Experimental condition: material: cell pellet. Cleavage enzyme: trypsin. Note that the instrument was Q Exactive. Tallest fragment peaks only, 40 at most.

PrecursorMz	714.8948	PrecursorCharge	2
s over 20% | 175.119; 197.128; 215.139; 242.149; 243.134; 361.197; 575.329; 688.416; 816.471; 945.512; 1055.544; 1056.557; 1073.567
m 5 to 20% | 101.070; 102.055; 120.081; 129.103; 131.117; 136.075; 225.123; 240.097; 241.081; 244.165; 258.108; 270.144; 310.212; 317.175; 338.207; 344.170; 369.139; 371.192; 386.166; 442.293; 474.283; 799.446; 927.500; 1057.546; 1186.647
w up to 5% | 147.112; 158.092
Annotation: y1 +R (175.119); y2 +W (361.197); y3 +L (474.283); y4 +T (575.329); y5 +L (688.416); y6 +Q (816.471); y7 +E (945.512); y8 +Q (1073.567); y9 +I (1186.647); b2 +EL (243.134); y1-NH3 (158.092); y2-NH3 (344.170); y6-NH3 (799.446); y7-H2O (927.500); b2-H2O (225.123); b3-H2O (338.207); a1 (102.055); a2 (215.139); internal QE-H2O (240.097); internal IQ (242.149); internal QE (258.108); internal IQE (371.192); internal QEQ (386.166); Imm-Q (101.070)
What it could be:
1. ELIQEQLTLWR 0.99
Modifications: none
Molecular formula: C65H105N17O19
Theoretical neutral mass: 1427.7773 Da
Explained intensity: 77%
Cleavages seen: 9 of 10
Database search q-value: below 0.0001
From protein: 1-acylglycerol-3-phosphate O-acyltransferase (HMPREF9195_00235, A0AA87NNH8)
Position in protein: 236-246
Precursor neutral mass: 1427.775 Da
Order not shown by the fragments: E1-L2